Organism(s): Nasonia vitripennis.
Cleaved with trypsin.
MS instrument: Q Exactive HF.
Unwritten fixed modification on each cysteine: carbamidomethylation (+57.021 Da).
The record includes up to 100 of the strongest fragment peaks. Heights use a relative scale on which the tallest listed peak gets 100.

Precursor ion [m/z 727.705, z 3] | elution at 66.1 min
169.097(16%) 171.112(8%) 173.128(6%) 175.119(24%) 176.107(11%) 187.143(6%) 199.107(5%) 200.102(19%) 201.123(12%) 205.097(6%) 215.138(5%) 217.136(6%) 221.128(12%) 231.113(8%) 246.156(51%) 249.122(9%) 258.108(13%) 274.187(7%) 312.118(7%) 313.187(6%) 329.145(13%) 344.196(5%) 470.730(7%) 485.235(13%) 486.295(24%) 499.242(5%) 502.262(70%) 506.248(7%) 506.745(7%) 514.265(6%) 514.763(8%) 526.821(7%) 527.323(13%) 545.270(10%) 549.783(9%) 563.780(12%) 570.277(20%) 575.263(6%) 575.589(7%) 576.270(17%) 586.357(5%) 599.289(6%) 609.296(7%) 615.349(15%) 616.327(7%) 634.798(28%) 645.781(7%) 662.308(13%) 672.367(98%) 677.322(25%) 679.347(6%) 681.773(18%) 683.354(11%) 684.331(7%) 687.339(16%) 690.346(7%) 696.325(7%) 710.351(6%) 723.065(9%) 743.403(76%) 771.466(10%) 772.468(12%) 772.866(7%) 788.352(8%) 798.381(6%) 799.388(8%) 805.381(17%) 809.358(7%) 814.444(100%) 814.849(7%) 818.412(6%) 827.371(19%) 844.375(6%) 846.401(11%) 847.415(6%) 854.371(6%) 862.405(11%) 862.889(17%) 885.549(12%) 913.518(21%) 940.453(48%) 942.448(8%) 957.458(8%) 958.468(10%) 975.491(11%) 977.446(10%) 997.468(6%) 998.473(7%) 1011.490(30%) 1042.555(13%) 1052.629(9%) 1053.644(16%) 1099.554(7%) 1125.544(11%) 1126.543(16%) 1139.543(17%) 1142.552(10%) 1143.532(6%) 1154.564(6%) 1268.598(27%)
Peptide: AAETVHSMIAQEVAAGIPTER, 0.99
Modified residues: none; Theoretical neutral mass: 2180.0896 Da; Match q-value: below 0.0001; Protein match: palmitoyl-protein hydrolase (A0A7M7G4V1); Precursor neutral mass: 2180.093 Da
Matched peaks:
171.11	int. VA
173.13	int. TV-28
175.12	y1
199.11	int. PT
200.10	int. AQ
201.12	int. TV
258.11	int. QE
313.19	int. IAQ
329.15	int. AQE
470.73	b9^2
485.24	y4-17
502.26	y4
506.25	b10^2
506.75	b10^2 isotope
570.28	b11^2
609.30	b6
615.35	y5
634.80	b12^2
672.37	y6
684.33	b13^2
696.33	b7
743.40	y7
809.36	b8-18
814.44	y8
827.37	b8
913.52	y9
940.45	b9
1011.49	b10
1042.56	y10
1139.54	b11
1268.60	b12